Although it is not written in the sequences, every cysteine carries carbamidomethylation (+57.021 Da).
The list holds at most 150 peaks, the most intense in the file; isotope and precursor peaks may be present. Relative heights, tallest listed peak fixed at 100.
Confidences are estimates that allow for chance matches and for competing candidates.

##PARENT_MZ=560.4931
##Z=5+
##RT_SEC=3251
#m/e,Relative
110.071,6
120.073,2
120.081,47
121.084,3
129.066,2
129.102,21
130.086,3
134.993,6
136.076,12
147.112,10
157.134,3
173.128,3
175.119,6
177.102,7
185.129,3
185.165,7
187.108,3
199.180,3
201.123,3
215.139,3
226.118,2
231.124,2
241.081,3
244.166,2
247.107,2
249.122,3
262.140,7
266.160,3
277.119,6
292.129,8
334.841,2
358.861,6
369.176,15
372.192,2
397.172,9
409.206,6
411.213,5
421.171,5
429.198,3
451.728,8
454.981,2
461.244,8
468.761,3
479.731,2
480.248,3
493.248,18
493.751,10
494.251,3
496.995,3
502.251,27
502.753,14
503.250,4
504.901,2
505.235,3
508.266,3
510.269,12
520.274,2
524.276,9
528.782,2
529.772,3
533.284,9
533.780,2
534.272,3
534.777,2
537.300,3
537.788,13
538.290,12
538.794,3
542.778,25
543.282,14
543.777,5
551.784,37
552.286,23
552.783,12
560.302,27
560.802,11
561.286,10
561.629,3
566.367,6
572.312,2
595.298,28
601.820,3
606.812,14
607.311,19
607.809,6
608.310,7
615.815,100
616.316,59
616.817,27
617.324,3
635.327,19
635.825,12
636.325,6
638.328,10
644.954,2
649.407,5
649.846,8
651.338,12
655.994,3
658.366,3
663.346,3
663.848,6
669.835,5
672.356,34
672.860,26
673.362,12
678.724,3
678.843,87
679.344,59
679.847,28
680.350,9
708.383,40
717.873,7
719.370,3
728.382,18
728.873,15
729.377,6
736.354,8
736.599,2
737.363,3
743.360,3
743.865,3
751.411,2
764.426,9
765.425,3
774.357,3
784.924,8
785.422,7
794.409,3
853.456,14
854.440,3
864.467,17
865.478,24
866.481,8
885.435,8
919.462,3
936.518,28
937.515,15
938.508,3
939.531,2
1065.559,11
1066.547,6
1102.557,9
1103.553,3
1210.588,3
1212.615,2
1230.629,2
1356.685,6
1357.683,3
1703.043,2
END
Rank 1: KHLAEHADTVQLVSGFEATINKFDK, probability 99%
PTMs: none | Calculated mass: 2797.4399 Da | Share of listed intensity explained: 70% | Bonds covered: 19 of 24 | Order taken from the database: K1-H2, A4-D8
Fragment ions:
615.815  b11++
678.843  y12++
679.344  y12++ isotope
616.316  b11++ isotope
120.081  Imm-F
551.784  b10++
672.356  b12++
936.518  y8+
679.847  y12++ 2nd isotope
502.251  b9++
616.817  b11++ 2nd isotope
672.860  b12++ isotope
542.778  b10-H2O++
865.478  y7+
552.286  b10++ isotope
129.102  y1-H2O+
607.311  b11-NH3++
635.327  y11++
493.248  b9-H2O++
728.382  y13++
937.515  y8+ isotope
606.812  y10++
502.753  b9++ isotope
543.282  b10-H2O++ isotope
651.338  y5+
673.362  b12++ 2nd isotope
635.825  y11++ isotope
552.783  b10++ 2nd isotope
1065.559  y9+
147.112  y1+
493.751  b9-H2O++ isotope
524.276  y9-H2O++
1102.557  b10+
764.426  y6+
680.350  y12++ 3rd isotope
533.284  y9++
451.728  b8++
784.924  y14++
885.435  b8-NH3+
866.481  y7+ isotope
292.129  int. SGF
785.422  y14++ isotope
262.140  y2+
608.310  b11-NH3++ 2nd isotope
409.206  y3+
277.119  int. FE
636.325  y11++ 2nd isotope
663.848  b12-NH3++
607.809  b11-NH3++ isotope
110.071  Imm-H
1356.685  y12+
421.171  int. SGFE
669.835  y12-H2O++
503.250  b9++ 2nd isotope
1210.588  y22++
157.134  int. LA-CO
215.139  int. TI
494.251  b9-H2O++ 2nd isotope
121.084  Imm-F isotope
1103.553  b10+ isotope
537.300  y4+
130.086  y1-NH3+
185.129  int. LA
617.324  b11++ 3rd isotope
719.370  y13-H2O++
201.123  int. TV
1357.683  y12+ isotope
249.122  int. FE-CO
187.108  int. VS
173.128  int. TV-CO
266.160  b2+
663.346  b12-H2O++
468.761  y8++
765.425  y6+ isotope
1230.629  b11+
1212.615  y10+
520.274  y4-NH3+

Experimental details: The sample was taken from Homo sapiens. Protein digestion was performed with trypsin. Peptide fragmentation: HCD.